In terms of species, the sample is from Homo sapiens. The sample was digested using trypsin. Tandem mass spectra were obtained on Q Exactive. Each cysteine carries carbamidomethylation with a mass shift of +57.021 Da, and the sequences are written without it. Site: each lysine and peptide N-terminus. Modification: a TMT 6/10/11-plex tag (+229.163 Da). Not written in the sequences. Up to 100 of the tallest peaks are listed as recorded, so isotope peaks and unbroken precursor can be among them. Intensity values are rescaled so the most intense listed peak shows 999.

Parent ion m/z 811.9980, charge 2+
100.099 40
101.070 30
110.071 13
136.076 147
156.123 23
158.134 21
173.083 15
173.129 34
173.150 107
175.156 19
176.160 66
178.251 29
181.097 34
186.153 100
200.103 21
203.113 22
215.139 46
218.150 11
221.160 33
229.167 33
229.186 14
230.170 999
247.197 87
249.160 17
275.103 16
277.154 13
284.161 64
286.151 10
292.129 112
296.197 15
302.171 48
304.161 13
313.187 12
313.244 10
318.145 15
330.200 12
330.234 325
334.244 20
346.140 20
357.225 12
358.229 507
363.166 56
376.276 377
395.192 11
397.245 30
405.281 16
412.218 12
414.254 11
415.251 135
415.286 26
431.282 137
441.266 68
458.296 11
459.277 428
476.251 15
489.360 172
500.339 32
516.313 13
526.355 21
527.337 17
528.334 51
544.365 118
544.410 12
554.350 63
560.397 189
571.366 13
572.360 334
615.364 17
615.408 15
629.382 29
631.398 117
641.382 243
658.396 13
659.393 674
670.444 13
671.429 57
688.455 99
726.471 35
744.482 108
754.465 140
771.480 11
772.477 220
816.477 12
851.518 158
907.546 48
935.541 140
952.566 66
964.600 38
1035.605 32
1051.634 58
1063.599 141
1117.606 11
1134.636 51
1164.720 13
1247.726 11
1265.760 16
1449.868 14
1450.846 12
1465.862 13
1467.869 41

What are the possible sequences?
QTLSIYQALK
Confidence in the match: 99%
Runners-up: n/a

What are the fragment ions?
101.07: immonium Q, 136.08: immonium Y, 200.10: int(QA), 215.14: int(TL), 230.17: intact tag, 249.16: int(IY-CO), 277.15: int(IY), 284.16: int(TLS-H2O), 292.13: int(YQ), 302.17: int(TLS), 313.19: int(QAL), 330.23: a1, 358.23: b1, 363.17: int(YQA), 376.28: y1, 431.28: a2, 441.27: b2-H2O, 459.28: b2, 476.25: int(IYQA), 489.36: y2, 544.37: a3, 554.35: b3-H2O, 560.40: y3, 572.36: b3, 631.40: a4, 641.38: b4-H2O, 659.39: b4, 670.44: y4-H2O, 671.43: y4-NH3, 688.46: y4, 744.48: a5, 754.47: b5-H2O, 772.48: b5, 851.52: y5, 907.55: a6, 935.54: b6, 964.60: y6, 1035.61: a7, 1051.63: y7, 1063.60: b7, 1117.61: b8-NH3, 1134.64: b8, 1164.72: y8, 1247.73: b9, 1265.76: y9

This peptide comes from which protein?
Plectin (PLEC, Q15149), residues 3839 to 3848.

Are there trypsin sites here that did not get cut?
No site was missed.